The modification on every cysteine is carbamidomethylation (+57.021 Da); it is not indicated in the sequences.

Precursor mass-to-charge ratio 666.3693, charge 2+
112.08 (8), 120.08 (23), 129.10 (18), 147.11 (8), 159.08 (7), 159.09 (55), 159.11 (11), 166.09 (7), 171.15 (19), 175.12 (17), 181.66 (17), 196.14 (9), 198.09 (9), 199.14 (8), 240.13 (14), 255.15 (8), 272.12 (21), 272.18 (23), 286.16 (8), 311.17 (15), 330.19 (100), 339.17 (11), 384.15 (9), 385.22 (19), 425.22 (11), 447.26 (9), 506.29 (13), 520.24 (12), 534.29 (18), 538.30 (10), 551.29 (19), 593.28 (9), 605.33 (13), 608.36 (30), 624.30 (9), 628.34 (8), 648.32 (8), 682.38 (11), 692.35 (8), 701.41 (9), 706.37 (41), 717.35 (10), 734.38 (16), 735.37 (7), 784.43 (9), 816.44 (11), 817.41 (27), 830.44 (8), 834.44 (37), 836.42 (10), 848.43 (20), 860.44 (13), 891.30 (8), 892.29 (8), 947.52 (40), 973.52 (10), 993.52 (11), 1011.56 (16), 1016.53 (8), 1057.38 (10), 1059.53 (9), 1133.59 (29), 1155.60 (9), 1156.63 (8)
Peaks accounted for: y(1) (147.11) | y(4) (447.26) | y(5) (534.29) | y(6) (605.33) | y(7) (706.37) | y(8) (834.44) | y(9) (947.52) | y(10) (1133.59) | b(2) (199.14) | b(3) (385.22) | y(1)-H2O (129.10) | y(8)-H2O (816.44) | y(8)-NH3 (817.41) | b(5)-H2O (608.36) | a(2) (171.15) | imm. W (159.09)
Best hit: VVWLQTASTQAK
Match confidence: 99%
PTMs: none
Chemical formula: C60H98N16O18
Error: -0.3 ppm
Explained intensity: 38%
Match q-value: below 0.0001
Organism: Mycobacterium tuberculosis
Neutral mass: 1330.724 Da
Stretches of unproven order: T9-A11

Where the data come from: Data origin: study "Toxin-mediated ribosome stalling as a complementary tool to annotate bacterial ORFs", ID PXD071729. organism=Mycobacterium tuberculosis H37Rv. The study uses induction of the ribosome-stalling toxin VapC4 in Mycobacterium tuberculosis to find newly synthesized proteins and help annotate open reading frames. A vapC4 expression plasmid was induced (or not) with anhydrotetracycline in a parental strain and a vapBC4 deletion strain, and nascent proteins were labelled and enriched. Protease for the digest: trypsin. Instrument | Orbitrap Eclipse.